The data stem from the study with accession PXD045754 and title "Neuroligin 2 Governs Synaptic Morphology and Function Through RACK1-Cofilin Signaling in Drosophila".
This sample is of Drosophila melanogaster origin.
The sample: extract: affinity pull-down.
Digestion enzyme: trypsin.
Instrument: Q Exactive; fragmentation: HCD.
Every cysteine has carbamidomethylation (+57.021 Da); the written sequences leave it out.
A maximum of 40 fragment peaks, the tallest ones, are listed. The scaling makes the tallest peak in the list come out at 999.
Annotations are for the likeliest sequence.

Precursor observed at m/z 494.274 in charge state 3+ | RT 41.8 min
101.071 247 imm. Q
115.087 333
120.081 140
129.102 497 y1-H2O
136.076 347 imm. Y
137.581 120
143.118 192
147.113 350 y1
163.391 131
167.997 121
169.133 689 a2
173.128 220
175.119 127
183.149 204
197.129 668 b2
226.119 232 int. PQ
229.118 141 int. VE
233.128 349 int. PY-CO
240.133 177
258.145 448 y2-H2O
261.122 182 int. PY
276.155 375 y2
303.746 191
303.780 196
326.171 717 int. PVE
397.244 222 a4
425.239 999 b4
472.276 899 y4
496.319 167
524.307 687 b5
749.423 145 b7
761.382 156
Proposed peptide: VPVEVPQPYPVEK
P(correct): 0.99
Other candidates: none in contention
Chemical formula: C70H109N15O20
Calculated mass: 1479.7973 Da
Share of listed intensity explained: 77%
Protein's organism: Drosophila melanogaster
Measured neutral mass: 1479.800 Da